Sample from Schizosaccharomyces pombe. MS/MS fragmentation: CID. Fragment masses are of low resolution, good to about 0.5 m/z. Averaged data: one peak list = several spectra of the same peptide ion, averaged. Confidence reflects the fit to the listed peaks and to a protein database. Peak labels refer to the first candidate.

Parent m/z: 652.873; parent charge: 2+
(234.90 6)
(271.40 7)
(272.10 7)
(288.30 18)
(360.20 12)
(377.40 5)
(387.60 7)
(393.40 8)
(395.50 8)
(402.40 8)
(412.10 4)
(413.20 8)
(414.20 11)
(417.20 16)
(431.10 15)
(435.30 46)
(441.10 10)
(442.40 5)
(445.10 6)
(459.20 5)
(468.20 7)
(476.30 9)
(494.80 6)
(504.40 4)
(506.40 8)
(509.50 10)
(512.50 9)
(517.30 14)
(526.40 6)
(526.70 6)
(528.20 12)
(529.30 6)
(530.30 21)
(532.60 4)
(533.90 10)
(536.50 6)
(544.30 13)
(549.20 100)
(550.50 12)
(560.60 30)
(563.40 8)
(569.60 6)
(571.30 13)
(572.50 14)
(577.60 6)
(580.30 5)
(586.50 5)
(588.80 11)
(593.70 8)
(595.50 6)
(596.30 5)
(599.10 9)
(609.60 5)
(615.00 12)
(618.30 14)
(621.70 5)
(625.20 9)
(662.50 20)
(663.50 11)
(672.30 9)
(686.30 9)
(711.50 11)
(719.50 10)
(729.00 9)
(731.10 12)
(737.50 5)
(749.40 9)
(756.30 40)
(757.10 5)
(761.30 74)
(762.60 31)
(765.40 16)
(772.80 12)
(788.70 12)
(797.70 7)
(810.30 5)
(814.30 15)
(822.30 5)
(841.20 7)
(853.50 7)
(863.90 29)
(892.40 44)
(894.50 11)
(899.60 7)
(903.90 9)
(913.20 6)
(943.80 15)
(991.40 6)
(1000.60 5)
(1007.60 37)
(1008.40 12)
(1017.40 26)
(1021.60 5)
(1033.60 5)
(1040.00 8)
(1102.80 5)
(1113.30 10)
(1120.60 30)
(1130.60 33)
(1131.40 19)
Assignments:
- 549.20: y4
- 761.30: y6
- 435.30: y3
- 892.40: y7
- 756.30: b7
- 1007.60: y8
- 1130.60: b10
- 1120.60: y9
- 560.60: y9(2+)
- 1017.40: b9
- 662.50: y5
- 1131.40: b10 13C
- 288.30: y2
- 417.20: y3-H2O
- 544.30: b5
- 1008.40: y8 13C
- 663.50: y5 13C
- 625.20: b6-H2O
- 413.20: b4
- 853.50: b8-NH3
- 1000.60: b9-NH3
Leading candidate: LAIDMVINFIR
Estimated confidence: 0.99
Next best: n/a
Modified residues: none; Formula: C60H101N15O15S; Calculated monoisotopic mass: 1303.7322 Da; Matched intensity: 46%; Cleavages seen: 9 of 10; Organism: Schizosaccharomyces pombe